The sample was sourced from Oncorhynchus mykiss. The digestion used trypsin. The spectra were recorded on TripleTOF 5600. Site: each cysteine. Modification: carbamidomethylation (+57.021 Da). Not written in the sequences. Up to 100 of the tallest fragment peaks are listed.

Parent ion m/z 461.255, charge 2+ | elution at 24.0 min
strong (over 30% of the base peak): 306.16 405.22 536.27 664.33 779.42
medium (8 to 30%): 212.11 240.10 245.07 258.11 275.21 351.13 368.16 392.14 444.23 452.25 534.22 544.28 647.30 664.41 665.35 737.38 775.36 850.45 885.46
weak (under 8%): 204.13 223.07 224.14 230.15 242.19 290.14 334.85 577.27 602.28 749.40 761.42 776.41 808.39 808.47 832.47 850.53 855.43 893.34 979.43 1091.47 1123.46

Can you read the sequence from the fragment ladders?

Precursor neutral mass is 920.495 Da (m/z 461.255, charge state 2+).

Stepping through the y ions from the C-terminus, beginning from water plus a proton (19.018):
y2 275.21: +256.19 = a gap consistent with K + K
y? 664.41: +389.20 = residues not identified by this step
y? 779.42: +115.01 = D
y? 850.45: +71.03 = A
Step from the last y ion to MH+: 71.05 = A

b series, reading in from the N-terminus, initial value a proton (1.007):
b? 258.11: +257.10 = possibly A + W, or C(+57.02) + P, or E + Q (order not shown)
b? 534.22: +276.11 = possibly E + F (order not shown)
b? 647.30: +113.08 = L/I
Subtracting water and the last b ion from MH+: 256.19 = a gap consistent with K + K

These steps get as far as AAD<276.11>L<256.19>, leaving the gaps open. Each L may be isoleucine.

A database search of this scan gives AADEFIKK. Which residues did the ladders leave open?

- EF: calculated 276.111, observed 276.11
- KK: calculated 256.190, observed 256.19
Its calculated mass is 920.497 Da, and the precursor gives 920.495.

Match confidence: 0.98
Assignments:
- 240.10: b3-H2O
- 258.11: b3
- 275.21: y2
- 392.14: internal DEF
- 452.25: precursor-H2O²⁺
- 534.22: b5
- 647.30: b6
- 664.41: y5
- 761.42: y6-H2O
- 779.42: y6
- 832.47: y7-H2O
- 850.45: y7